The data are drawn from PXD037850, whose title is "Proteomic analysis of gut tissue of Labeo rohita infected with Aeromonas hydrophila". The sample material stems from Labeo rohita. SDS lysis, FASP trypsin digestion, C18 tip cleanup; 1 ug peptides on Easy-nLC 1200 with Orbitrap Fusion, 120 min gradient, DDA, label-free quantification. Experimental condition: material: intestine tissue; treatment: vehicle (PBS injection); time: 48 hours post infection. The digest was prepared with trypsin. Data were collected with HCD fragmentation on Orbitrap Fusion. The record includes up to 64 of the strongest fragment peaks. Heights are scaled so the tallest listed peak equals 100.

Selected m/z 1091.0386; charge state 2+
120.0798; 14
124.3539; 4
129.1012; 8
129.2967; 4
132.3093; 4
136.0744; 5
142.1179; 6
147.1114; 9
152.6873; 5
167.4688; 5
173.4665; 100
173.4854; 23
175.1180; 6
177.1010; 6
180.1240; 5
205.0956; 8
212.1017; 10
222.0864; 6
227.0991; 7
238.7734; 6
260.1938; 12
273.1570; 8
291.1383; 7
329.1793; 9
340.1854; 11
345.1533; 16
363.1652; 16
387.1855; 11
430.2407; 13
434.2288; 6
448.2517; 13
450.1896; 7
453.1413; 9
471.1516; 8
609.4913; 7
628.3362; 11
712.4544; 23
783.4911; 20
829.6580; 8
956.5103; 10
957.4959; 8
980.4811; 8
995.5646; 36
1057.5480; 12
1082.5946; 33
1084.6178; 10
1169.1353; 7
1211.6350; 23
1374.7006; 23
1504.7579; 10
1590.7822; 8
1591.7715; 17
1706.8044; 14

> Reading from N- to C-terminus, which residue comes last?
Lysine (K).

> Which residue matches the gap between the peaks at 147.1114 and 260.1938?
The step is 113.0824; leucine or isoleucine (L/I) has residue mass 113.0841 and matches it.

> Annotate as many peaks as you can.
imm(F) 120.0798
y1-H2O 129.1012
imm(Y) 136.0744
y1 147.1114
a2 177.1010
b2 205.0956
y2 260.1938
internal-PEL 340.1854
b4-H2O 345.1533
b4 363.1652
internal-TGID 387.1855
y6 712.4544
y7 783.4911
y18-NH3^2+ 980.4811
y9 995.5646
y10 1082.5946
y11 1211.6350
y12 1374.7006
y14 1590.7822

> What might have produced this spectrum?
- GFTGIDSEYESPDAPELILK (confidence 99%)